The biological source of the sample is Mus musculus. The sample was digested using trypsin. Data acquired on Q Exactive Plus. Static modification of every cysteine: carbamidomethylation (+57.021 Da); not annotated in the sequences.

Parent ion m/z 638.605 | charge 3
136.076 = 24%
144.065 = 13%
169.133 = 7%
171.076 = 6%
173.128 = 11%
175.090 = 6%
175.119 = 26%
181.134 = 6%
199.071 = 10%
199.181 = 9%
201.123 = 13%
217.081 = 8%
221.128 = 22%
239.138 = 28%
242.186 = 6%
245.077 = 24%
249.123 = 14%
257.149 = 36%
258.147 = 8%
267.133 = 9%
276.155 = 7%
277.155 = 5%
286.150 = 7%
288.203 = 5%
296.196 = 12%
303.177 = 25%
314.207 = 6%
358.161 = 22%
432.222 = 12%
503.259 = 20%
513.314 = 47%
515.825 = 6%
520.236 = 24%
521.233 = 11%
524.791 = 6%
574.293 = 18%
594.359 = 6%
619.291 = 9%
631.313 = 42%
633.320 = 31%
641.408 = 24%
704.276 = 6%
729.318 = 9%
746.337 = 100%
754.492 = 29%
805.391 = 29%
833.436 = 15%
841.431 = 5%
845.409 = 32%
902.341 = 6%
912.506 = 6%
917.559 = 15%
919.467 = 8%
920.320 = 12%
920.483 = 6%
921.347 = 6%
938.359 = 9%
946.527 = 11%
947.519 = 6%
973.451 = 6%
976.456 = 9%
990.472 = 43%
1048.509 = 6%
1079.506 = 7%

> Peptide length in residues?
The peptide is 18 residues long.

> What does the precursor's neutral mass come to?
Take the m/z, subtract 1.00728, multiply what remains by 3, and you get 1912.793 Da.

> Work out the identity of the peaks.
| m/z | ion |
|---|---|
| 175.119 | y1 |
| 303.177 | y2 |
| 432.222 | y3 |
| 503.259 | y4 |
| 574.293 | y5 |
| 631.313 | y6 |
| 746.337 | y7 |
| 845.409 | y8 |
| 976.456 | y9 |
| 938.359 | b9 |
| 286.150 | y2-NH3 |
| 729.318 | y7-NH3 |
| 704.276 | b7-H2O |
| 175.090 | a2 |

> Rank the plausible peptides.
MAGTMETSEMVN[Deamidated]GAAEQR
Estimated confidence: secure

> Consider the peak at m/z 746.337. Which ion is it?
The peak at m/z 746.337 comes from y7, that is, the last 7 residues (NGAAEQR), charge 1+.